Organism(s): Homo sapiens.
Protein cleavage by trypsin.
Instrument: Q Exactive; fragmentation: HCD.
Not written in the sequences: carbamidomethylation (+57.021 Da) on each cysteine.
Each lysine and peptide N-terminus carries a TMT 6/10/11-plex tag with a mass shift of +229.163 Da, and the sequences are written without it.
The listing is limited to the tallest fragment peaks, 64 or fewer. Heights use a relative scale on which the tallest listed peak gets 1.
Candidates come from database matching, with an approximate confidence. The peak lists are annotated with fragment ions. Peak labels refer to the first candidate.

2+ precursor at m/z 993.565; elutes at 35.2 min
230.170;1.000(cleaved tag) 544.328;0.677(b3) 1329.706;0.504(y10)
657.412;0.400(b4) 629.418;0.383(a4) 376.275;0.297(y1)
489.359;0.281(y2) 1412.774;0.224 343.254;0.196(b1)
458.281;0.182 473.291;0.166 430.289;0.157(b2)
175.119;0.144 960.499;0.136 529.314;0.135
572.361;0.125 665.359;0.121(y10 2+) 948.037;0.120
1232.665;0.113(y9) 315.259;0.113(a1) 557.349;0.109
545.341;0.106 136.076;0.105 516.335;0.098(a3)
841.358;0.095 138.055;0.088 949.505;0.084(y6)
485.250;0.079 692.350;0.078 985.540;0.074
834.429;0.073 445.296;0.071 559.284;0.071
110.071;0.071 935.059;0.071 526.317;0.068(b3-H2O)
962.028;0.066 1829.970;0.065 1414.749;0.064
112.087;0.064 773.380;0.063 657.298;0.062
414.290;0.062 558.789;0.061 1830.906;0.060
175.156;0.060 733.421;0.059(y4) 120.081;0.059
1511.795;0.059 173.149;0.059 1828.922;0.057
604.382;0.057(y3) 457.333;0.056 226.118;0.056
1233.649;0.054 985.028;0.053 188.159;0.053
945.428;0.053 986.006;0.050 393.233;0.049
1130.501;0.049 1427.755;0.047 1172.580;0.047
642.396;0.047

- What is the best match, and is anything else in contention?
  LSNIPPSVSEEDLK, near certain, 99%

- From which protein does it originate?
  Polypyrimidine tract-binding protein 1 (PTBP1, P26599), residues 484 to 497.

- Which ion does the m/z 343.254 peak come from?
  m/z: 343.254 | Ion: b1 | Description: the first residue (L), charge 1+

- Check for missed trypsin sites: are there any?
  It has none.

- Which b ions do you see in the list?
  b1, b2, b3 and b4.